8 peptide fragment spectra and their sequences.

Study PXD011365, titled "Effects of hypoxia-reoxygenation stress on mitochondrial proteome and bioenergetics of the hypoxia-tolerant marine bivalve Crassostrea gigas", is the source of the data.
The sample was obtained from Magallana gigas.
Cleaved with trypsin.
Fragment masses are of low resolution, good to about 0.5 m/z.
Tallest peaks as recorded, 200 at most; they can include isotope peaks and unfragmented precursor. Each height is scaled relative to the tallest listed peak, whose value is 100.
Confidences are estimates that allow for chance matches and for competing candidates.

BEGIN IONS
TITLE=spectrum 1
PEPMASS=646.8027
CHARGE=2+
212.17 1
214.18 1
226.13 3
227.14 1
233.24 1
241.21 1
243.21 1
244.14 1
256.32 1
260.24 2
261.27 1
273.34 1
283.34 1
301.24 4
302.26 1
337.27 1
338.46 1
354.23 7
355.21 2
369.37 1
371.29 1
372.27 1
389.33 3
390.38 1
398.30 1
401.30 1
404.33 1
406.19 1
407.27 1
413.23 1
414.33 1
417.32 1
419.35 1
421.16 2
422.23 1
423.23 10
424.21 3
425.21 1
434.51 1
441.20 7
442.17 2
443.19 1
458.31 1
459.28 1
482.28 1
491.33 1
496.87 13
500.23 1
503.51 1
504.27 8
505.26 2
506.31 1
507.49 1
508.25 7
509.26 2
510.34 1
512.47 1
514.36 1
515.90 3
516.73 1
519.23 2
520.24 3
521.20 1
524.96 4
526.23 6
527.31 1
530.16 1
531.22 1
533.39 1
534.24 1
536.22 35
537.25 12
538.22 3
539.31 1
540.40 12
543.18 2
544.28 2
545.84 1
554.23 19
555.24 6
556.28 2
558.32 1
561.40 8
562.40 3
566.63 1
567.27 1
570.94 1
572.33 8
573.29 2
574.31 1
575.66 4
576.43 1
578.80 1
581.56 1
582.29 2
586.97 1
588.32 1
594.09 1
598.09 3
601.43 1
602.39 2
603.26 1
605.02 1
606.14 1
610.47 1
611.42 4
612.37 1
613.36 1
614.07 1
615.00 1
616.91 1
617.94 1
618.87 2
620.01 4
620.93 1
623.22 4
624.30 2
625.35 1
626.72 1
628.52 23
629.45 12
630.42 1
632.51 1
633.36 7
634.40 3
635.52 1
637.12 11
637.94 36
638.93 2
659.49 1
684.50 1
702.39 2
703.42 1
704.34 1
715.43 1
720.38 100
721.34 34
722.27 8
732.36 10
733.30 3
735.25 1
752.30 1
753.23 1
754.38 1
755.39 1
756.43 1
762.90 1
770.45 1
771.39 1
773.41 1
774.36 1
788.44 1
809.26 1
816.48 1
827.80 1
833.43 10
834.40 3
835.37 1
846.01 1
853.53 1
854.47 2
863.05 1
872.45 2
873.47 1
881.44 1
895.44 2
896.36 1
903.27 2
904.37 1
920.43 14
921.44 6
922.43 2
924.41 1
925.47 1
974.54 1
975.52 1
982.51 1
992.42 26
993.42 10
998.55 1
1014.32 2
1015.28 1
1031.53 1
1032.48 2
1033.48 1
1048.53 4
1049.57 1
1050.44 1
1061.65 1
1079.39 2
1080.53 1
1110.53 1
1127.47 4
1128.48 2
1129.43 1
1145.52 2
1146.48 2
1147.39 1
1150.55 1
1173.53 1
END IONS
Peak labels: 421.16 y3, 520.24 y4, 732.36 y6, 992.42 y8, 496.87 y8^2, 1079.39 y9, 540.40 y9^2, 611.42 y11^2, 301.24 b4, 561.40 b6, 872.45 b9, 1032.48 b10, 1146.48 b11, 543.18 b6-H2O, 637.94 p-H2O^2, 422.23 y3 M+1, 521.20 y4 M+1, 562.40 b6 M+1, 733.30 y6 M+1, 873.47 b9 M+1, 993.42 y8 M+1, 1033.48 b10 M+1, 1080.53 y9 M+1, 1147.39 b11 M+1
Peptide call: AAASPYPDVC(+57.02)NK, probability 99%
Formula: C55H85N15O19S
Precursor mass error: +3.2 ppm
Share of listed intensity explained: 22%

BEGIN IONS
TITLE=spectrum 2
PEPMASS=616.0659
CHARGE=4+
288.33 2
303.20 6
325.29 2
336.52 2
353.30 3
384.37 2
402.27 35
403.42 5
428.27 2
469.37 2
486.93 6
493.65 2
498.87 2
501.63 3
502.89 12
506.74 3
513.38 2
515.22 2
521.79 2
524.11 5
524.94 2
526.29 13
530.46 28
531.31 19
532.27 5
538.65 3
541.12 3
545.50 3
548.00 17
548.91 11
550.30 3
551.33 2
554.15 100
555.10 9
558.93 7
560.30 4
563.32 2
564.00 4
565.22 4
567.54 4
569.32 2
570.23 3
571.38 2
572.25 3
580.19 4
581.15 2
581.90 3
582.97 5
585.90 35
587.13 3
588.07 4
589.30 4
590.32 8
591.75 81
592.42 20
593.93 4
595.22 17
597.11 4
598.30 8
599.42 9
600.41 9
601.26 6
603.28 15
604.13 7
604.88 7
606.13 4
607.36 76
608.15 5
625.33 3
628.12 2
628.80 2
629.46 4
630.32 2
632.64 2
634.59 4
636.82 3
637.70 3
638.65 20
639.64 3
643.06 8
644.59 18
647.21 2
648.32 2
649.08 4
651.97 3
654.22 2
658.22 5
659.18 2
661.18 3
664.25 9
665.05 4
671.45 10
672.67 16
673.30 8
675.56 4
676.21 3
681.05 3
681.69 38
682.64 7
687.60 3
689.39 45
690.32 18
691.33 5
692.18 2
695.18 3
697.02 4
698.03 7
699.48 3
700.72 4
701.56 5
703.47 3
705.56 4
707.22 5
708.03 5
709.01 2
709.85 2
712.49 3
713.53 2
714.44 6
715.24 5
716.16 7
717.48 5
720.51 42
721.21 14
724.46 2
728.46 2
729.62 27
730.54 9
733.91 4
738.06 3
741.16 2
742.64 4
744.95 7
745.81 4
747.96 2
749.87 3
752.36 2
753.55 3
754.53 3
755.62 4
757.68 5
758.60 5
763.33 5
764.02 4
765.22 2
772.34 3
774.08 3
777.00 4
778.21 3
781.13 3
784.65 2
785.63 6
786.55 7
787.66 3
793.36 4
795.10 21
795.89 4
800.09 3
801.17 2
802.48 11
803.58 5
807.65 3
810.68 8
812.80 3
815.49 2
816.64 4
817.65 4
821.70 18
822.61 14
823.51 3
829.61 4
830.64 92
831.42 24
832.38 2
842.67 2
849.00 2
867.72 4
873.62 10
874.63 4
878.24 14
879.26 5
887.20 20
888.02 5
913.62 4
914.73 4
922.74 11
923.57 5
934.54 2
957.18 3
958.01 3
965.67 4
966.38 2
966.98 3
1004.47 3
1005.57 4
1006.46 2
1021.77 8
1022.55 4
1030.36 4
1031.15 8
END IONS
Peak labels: 402.27 y3, 689.39 y6, 802.48 y7, 873.62 y8, 502.89 y9^2, 595.22 y11^2, 569.32 b5, 673.30 b12^2, 729.62 b13^2, 795.10 b14^2, 830.64 b15^2, 887.20 b16^2, 922.74 b17^2, 600.41 y5-H2O, 671.45 y6-H2O, 720.51 b13-H2O^2, 403.42 y3 M+1, 690.32 y6 M+1, 803.58 y7 M+1, 874.63 y8 M+1
Peptide call: QTLPEADKEFNAIMALASEVQR, probability 99%
Formula: C106H173N29O36S
Precursor mass error: +1.1 ppm
Share of listed intensity explained: 25%
Protein match: Alpha-actinin, sarcomeric (CGI_10003110, K1RH58)
Protein's organism: Magallana gigas

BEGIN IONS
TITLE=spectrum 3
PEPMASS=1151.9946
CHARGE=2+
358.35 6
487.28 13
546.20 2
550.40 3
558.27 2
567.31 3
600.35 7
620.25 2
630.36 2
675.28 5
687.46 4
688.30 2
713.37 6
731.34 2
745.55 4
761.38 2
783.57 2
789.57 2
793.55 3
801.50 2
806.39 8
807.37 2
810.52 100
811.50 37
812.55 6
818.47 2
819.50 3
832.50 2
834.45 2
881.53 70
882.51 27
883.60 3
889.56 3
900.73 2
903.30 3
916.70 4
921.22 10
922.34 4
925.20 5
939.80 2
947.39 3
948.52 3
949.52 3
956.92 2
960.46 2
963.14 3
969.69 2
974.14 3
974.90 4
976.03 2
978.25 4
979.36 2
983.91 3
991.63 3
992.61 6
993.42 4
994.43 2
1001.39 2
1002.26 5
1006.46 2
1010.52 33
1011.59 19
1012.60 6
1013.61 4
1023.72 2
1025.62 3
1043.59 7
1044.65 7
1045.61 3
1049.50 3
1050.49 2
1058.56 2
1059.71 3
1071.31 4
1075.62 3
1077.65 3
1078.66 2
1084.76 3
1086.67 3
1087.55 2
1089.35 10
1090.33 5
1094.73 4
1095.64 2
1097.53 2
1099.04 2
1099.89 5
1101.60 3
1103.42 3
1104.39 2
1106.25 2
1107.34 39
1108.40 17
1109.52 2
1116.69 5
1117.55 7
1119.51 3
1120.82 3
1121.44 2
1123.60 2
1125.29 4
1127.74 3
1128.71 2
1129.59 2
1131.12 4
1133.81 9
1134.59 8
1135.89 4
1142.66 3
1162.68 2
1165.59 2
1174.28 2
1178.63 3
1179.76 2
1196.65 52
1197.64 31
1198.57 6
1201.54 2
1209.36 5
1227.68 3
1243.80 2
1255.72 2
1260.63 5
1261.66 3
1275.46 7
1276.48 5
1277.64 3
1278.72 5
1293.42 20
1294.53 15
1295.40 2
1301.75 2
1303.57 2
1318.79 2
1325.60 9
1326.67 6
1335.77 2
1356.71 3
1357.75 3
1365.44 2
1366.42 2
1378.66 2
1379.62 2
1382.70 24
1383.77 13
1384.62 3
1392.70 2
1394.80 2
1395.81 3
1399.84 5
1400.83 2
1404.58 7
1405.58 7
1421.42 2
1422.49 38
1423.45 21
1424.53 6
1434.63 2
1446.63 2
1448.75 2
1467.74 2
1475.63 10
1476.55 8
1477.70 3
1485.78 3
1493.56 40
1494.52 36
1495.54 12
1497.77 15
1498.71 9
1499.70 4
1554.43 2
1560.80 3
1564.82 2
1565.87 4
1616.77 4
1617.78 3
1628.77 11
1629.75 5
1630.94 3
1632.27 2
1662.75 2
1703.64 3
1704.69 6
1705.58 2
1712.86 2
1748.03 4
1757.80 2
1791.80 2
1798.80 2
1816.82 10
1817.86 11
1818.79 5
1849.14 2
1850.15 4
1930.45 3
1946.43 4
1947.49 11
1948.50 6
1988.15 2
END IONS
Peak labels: 358.35 y3, 487.28 y4, 600.35 y5, 713.37 y6, 810.52 y7, 881.53 y8, 1010.52 y9, 1196.65 y10, 1325.60 y11, 1382.70 y12, 1497.77 y13, 1628.77 y14, 1757.80 y15, 546.20 b4, 675.28 b5, 921.22 b7, 978.25 b8, 1107.34 b9, 1293.42 b10, 1422.49 b11, 1493.56 b12, 1703.64 b14, 1816.82 b15, 1178.63 y10-H2O, 903.30 b7-H2O, 1089.35 b9-H2O, 1275.46 b10-H2O, 1475.63 b12-H2O, 1798.80 b15-H2O, 811.50 y7 M+1, 882.51 y8 M+1, 922.34 b7 M+1, 979.36 b8 M+1, 1011.59 y9 M+1, 1090.33 b9-H2O M+1, 1108.40 b9 M+1, 1179.76 y10-H2O M+1, 1197.64 y10 M+1, 1276.48 b10-H2O M+1, 1294.53 b10 M+1, 1326.67 y11 M+1, 1383.77 y12 M+1, 1423.45 b11 M+1, 1476.55 b12-H2O M+1, 1494.52 b12 M+1, 1498.71 y13 M+1, 1629.75 y14 M+1, 1817.86 b15 M+1
Peptide call: DWDEEMDGEWEAPLIENPK, probability 99%
Formula: C101H143N23O37S
Precursor mass error: +0.5 ppm
Share of listed intensity explained: 62%

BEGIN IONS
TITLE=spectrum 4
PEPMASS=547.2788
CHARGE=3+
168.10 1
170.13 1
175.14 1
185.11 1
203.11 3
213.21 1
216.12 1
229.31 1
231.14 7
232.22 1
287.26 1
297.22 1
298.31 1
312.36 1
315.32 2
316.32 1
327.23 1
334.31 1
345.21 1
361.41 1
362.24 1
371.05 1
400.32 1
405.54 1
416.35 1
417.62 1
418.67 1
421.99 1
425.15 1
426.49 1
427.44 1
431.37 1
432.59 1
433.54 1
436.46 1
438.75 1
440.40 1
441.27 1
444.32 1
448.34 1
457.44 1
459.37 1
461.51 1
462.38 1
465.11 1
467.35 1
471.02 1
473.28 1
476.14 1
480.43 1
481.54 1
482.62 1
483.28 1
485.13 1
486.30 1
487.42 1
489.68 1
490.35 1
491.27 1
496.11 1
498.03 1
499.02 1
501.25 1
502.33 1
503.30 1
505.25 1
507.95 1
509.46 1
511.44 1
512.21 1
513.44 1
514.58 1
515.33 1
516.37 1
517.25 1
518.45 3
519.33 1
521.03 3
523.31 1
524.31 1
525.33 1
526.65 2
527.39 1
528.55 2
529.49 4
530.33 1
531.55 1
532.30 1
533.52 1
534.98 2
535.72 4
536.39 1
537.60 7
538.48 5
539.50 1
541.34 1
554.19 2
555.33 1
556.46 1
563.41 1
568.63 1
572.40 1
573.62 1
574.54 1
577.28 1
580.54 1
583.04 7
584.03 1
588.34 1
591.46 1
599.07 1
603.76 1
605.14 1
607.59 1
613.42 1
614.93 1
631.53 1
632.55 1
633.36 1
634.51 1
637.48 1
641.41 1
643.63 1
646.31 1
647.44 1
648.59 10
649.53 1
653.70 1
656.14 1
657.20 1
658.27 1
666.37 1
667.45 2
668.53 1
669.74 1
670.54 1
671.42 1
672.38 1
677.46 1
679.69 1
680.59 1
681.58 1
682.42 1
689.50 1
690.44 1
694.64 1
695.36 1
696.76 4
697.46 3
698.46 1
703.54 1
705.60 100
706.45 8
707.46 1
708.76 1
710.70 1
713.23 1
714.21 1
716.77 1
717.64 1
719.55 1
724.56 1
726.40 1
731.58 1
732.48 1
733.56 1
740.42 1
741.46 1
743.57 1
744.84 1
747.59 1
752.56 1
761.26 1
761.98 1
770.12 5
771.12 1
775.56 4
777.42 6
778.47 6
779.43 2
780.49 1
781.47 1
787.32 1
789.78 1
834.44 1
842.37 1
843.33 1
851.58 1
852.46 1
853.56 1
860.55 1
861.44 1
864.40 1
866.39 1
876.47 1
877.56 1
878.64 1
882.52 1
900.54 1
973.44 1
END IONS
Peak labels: 518.45 y9^2, 583.04 y10^2, 648.59 y11^2, 705.60 y12^2, 770.12 y13^2, 231.14 b2, 203.11 a2
Peptide call: TENMEALAILNQHR, probability 99%
Formula: C68H114N22O23S
Precursor mass error: -0.1 ppm
Share of listed intensity explained: 45%

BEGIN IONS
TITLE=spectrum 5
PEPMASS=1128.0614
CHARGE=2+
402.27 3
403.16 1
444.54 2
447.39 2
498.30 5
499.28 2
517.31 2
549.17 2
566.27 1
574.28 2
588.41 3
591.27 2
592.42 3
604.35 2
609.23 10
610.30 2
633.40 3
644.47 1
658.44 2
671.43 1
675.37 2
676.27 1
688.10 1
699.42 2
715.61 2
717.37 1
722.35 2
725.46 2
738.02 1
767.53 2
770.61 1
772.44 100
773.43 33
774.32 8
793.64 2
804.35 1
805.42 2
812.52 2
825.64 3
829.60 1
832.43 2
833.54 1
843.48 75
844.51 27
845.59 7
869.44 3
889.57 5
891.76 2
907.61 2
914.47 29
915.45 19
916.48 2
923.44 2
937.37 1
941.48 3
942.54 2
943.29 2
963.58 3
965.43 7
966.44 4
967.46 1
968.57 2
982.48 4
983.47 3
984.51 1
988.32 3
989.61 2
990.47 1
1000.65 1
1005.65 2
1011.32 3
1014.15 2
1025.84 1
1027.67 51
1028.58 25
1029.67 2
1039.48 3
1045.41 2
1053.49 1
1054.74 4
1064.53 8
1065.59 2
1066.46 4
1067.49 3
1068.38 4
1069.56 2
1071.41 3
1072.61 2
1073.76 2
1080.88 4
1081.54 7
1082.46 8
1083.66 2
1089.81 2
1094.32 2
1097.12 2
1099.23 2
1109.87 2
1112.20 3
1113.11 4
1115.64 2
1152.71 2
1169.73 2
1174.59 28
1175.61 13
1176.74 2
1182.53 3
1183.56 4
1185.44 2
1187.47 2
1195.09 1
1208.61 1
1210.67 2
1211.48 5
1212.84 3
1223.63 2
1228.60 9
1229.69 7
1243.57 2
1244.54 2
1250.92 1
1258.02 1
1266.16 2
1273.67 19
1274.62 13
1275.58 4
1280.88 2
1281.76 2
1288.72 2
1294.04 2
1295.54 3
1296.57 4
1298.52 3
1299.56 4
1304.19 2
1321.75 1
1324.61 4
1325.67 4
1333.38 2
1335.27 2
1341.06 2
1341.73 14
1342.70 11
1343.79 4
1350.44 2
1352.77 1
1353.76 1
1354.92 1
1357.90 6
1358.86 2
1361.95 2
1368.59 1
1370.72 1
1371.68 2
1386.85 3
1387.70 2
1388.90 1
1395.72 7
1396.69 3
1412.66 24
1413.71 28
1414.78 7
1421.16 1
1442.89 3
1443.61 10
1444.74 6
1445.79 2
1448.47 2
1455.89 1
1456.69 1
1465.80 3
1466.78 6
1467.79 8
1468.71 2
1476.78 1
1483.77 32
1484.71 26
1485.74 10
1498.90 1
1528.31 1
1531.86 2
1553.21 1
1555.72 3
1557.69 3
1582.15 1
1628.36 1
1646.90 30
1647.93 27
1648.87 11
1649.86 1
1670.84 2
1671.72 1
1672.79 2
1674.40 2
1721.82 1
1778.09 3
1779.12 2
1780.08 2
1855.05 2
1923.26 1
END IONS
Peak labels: 402.27 y3, 588.41 y5, 772.44 y7, 843.48 y8, 914.47 y9, 1027.67 y10, 1174.59 y11, 1273.67 y12, 1386.85 y13, 1646.90 y15, 1778.09 y16, 609.23 b5, 869.44 b7, 982.48 b8, 1081.54 b9, 1228.60 b10, 1341.73 b11, 1412.66 b12, 1483.77 b13, 1531.86 y14-H2O, 591.27 b5-H2O, 965.43 b8-NH3, 1064.53 b9-NH3, 1211.48 b10-NH3, 1324.61 b11-NH3, 1395.72 b12-NH3, 1465.80 b13-H2O, 1466.78 b13-NH3, 610.30 b5 M+1, 773.43 y7 M+1, 844.51 y8 M+1, 915.45 y9 M+1, 966.44 b8-NH3 M+1, 983.47 b8 M+1, 1028.58 y10 M+1, 1065.59 b9-NH3 M+1, 1175.61 y11 M+1, 1229.69 b10 M+1, 1274.62 y12 M+1, 1325.67 b11-NH3 M+1, 1342.70 b11 M+1, 1387.70 y13 M+1, 1396.69 b12-NH3 M+1, 1484.71 b13 M+1, 1647.93 y15 M+1, 1779.12 y16 M+1
Peptide call: NAEYMPYIVFLAAPSADVQR, probability 99%
Formula: C103H155N25O30S
Precursor mass error: -0.4 ppm
Share of listed intensity explained: 64%

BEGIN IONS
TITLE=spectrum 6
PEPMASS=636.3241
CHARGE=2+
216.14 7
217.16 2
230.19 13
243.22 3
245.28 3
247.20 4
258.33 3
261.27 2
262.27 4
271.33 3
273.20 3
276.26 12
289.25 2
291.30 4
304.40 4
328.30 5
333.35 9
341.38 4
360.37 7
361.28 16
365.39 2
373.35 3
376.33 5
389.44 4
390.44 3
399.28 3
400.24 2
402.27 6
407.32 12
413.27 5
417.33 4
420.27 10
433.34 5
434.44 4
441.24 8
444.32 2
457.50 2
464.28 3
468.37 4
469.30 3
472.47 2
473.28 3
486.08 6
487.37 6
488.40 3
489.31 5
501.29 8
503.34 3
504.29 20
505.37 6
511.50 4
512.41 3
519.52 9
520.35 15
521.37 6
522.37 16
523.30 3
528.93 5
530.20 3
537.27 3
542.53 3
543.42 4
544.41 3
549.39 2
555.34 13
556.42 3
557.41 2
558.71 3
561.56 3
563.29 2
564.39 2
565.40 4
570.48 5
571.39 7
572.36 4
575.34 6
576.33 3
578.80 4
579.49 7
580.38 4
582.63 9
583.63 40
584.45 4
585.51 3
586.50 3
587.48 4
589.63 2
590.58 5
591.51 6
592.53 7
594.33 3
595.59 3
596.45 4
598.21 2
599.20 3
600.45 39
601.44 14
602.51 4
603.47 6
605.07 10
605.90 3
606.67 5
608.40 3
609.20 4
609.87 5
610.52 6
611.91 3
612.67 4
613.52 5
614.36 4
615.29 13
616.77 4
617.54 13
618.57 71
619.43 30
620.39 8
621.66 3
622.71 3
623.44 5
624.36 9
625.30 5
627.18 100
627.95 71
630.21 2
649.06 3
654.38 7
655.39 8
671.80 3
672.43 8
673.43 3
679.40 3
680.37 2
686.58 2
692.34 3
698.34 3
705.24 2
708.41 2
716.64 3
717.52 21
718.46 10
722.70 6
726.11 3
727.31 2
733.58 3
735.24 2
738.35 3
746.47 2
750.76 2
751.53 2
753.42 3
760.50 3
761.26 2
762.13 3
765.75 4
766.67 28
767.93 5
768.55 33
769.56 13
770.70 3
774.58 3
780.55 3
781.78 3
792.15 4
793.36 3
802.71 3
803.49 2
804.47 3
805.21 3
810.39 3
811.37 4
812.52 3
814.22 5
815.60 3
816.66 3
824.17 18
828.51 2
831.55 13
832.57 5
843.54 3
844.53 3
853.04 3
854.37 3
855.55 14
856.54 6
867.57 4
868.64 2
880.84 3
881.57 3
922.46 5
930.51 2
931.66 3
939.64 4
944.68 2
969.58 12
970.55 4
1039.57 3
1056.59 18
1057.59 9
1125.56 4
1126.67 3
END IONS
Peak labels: 333.35 y2, 503.34 y4, 600.45 y5, 768.55 y7, 855.55 y8, 969.58 y9, 1056.59 y10, 216.14 b2, 417.33 b4, 504.29 b5, 672.43 b7, 399.28 b4-H2O, 655.39 b7-NH3, 627.18 p-H2O^2, 505.37 b5 M+1, 673.43 b7 M+1, 769.56 y7 M+1, 856.54 y8 M+1, 970.55 y9 M+1, 1057.59 y10 M+1
Peptide call: NTSNSPAPGLWK, probability 99%
Formula: C56H86N16O18
Precursor mass error: +2.4 ppm
Share of listed intensity explained: 23%

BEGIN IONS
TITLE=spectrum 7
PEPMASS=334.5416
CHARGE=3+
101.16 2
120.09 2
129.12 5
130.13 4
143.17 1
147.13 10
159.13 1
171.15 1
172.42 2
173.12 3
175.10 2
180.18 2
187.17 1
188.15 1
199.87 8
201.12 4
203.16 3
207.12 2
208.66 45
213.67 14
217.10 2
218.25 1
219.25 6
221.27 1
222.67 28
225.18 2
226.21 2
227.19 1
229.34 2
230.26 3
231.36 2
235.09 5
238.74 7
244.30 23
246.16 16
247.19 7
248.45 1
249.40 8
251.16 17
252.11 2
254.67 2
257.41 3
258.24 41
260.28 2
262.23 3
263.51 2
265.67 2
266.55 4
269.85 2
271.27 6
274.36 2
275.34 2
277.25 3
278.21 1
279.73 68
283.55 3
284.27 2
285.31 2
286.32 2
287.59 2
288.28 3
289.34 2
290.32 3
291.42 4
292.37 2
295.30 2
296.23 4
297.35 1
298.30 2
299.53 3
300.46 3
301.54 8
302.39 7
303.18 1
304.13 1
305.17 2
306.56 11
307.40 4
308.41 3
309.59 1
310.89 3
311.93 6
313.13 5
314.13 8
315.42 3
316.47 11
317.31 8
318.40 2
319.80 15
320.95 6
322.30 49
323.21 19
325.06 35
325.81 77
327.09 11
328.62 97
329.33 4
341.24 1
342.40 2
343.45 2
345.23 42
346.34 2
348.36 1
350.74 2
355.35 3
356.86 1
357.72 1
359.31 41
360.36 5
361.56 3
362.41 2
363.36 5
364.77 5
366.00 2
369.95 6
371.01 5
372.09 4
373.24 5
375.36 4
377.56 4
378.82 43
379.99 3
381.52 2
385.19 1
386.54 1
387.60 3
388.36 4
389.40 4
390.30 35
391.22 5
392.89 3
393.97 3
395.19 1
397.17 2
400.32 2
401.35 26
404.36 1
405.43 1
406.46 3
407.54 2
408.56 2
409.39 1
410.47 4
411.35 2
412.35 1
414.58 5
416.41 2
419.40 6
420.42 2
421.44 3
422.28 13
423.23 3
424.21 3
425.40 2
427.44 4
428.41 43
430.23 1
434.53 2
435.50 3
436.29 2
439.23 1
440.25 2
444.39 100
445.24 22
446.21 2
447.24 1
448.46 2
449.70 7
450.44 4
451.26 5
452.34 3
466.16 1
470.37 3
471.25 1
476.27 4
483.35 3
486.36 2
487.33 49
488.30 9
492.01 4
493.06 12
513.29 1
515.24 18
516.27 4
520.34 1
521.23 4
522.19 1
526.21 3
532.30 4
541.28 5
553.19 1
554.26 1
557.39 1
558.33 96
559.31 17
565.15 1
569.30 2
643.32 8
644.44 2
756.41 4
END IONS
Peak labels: 147.13 y1, 246.16 y2, 359.31 y3, 487.33 y4, 558.33 y5, 279.73 y5^2, 345.23 b3, 444.39 b4, 222.67 b4^2, 515.24 b5, 258.24 b5^2, 643.32 b6, 322.30 b6^2, 756.41 b7, 378.82 b7^2, 428.41 b8^2, 213.67 b4-H2O^2, 249.40 b5-H2O^2, 244.30 y4^2 or b2, 328.62 p-H2O^3, 360.36 y3 M+1, 445.24 b4 M+1, 488.30 y4 M+1, 516.27 b5 M+1, 559.31 y5 M+1, 644.44 b6 M+1
Peptide call: RSTVAQIVK, probability 99%
Formula: C43H80N14O13
Precursor mass error: +0.0 ppm
Share of listed intensity explained: 52%

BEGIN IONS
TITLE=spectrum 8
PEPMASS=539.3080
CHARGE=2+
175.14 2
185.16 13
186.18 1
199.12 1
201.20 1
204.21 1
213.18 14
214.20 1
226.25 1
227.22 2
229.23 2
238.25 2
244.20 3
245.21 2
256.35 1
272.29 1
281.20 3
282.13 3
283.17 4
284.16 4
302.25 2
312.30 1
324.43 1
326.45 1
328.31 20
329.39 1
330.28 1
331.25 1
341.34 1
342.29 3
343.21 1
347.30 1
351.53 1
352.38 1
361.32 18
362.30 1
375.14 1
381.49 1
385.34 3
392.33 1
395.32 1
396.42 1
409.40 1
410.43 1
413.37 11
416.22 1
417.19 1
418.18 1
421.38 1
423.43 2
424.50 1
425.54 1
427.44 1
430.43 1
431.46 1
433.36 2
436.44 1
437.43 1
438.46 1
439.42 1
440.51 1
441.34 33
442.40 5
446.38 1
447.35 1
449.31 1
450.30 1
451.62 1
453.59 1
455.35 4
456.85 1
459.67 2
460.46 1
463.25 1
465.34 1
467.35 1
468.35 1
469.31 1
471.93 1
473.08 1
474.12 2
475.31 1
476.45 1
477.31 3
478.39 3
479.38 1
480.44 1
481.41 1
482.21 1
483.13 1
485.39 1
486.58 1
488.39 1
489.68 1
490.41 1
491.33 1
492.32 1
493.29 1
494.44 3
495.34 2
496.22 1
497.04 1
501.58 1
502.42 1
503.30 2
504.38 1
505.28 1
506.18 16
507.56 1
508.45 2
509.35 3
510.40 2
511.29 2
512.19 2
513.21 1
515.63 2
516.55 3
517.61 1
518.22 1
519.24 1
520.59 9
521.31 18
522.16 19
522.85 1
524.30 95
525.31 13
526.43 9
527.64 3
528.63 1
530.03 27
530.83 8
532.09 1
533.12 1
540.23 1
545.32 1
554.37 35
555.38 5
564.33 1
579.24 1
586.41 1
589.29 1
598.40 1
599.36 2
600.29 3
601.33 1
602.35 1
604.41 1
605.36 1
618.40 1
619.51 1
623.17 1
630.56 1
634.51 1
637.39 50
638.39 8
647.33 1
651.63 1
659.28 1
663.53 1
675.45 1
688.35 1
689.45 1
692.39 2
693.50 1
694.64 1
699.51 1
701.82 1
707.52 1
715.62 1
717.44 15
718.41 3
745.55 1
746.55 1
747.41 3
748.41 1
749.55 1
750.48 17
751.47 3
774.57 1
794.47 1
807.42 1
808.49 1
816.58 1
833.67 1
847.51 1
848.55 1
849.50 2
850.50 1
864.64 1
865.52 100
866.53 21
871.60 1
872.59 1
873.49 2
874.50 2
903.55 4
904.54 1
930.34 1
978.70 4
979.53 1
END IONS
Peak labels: 361.32 y2, 524.30 y3, 637.39 y4, 750.48 y5, 865.52 y6, 978.70 y7, 213.18 b2, 328.31 b3, 441.34 b4, 554.37 b5, 717.44 b6, 903.55 b7, 423.43 b4-H2O, 185.16 a2, 362.30 y2 M+1, 442.40 b4 M+1, 525.31 y3 M+1, 555.38 b5 M+1, 638.39 y4 M+1, 718.41 b6 M+1, 751.47 y5 M+1, 866.53 y6 M+1, 904.54 b7 M+1, 979.53 y7 M+1
Peptide call: VLDLIYWR, probability 99%
Formula: C53H80N12O12
Precursor mass error: -0.4 ppm
Share of listed intensity explained: 60%
Protein match: Reticulon-like protein (A0A8W8I6E8)
Protein's organism: Magallana gigas